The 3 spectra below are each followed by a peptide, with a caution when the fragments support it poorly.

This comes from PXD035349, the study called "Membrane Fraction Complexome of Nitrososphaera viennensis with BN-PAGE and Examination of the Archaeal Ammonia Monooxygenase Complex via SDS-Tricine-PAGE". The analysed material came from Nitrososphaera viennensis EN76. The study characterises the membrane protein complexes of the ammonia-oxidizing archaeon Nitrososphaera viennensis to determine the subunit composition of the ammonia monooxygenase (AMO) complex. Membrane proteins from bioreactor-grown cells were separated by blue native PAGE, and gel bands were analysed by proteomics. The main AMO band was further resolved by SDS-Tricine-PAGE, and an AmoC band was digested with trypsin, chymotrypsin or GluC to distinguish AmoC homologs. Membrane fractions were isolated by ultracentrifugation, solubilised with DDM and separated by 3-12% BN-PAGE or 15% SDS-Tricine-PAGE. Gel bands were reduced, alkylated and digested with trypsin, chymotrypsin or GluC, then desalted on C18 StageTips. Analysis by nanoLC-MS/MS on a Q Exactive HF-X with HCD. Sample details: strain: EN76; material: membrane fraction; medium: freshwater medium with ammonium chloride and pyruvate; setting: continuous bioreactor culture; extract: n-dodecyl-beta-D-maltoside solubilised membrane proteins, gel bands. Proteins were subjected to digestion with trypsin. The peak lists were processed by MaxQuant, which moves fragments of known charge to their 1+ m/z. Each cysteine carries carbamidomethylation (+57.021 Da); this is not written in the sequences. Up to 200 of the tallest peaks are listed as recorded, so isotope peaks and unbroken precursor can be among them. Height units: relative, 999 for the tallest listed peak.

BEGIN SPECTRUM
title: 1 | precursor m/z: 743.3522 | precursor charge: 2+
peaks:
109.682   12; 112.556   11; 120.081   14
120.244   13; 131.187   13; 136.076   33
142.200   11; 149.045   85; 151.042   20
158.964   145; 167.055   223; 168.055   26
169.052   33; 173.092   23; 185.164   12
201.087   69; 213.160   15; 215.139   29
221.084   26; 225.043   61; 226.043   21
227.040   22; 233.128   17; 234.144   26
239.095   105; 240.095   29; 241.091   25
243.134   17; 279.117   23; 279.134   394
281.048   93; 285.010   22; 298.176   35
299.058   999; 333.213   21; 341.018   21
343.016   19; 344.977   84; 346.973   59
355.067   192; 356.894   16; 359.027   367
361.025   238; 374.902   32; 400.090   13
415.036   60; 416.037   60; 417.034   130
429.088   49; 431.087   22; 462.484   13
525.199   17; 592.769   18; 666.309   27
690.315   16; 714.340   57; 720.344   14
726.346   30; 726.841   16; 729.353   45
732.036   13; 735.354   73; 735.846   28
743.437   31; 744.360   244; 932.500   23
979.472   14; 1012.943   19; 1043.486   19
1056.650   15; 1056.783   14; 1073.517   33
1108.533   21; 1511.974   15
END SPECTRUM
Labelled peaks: 234.144 is y(2); 333.213 is y(3); 1043.486 is y(8); 201.087 is b(2); 1108.533 is y(9)-CH4SO; 173.092 is a(2); 136.076 is imm Y
Top hit: AELEDVM(ox)YWVSK [high, 90%]
Explained intensity: 4%; Observed mass: 1484.690 Da; Order taken from the database: A1-E2, L3-E4, D5-W9, S11-K12

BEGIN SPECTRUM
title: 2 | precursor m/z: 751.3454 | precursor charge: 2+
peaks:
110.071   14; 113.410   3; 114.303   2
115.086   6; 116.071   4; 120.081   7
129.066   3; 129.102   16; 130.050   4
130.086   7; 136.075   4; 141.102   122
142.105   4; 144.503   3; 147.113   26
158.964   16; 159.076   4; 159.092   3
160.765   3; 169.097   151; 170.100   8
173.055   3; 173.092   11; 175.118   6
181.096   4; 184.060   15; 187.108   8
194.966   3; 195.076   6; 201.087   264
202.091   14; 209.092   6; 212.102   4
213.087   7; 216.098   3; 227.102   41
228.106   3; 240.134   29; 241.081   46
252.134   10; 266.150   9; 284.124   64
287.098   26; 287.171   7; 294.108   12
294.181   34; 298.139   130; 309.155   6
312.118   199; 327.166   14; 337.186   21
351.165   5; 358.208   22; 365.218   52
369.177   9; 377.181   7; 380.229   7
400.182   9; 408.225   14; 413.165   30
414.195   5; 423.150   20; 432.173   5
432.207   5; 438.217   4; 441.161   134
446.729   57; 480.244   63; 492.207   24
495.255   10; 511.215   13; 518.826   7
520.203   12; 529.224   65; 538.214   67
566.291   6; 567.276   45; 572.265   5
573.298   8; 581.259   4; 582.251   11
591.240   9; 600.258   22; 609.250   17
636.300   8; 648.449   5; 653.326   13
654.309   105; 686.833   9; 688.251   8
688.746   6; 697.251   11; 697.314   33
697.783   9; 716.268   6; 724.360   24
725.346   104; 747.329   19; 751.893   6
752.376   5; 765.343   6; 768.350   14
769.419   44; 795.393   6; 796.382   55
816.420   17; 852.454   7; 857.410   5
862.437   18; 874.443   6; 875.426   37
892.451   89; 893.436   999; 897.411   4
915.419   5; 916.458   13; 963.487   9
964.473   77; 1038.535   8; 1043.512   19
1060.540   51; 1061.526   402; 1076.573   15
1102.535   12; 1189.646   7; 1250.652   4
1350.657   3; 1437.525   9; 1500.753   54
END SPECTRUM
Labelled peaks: nothing assigned
Top hit: no confident match
Observed mass: 1500.676 Da

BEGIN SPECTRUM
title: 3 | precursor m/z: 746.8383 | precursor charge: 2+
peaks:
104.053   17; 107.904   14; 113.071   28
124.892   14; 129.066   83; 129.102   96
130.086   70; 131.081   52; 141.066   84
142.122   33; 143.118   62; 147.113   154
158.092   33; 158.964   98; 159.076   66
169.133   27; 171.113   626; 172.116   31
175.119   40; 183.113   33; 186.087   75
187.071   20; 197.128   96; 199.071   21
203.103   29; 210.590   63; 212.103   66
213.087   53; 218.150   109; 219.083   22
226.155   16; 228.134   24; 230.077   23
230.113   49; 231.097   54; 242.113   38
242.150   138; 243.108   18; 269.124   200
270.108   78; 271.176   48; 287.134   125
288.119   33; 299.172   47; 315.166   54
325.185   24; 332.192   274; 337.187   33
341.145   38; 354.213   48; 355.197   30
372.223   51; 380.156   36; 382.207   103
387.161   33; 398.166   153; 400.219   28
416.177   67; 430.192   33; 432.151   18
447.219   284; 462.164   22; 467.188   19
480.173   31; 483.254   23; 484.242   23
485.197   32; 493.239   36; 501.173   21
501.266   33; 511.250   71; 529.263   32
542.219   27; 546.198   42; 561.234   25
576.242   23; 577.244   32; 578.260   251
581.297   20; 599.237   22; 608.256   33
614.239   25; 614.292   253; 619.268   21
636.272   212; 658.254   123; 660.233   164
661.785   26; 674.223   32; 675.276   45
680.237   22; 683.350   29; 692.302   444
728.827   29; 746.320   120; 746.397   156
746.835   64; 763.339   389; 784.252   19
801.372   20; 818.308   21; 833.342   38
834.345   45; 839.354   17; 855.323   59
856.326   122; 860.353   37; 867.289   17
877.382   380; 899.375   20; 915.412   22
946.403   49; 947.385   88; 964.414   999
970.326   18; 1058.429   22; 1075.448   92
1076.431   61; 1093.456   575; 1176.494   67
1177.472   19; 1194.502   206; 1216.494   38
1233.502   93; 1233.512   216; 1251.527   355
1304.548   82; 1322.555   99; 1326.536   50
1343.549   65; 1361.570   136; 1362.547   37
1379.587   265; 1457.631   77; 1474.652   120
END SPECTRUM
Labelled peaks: nothing assigned
Top hit: unknown
Observed mass: 1491.662 Da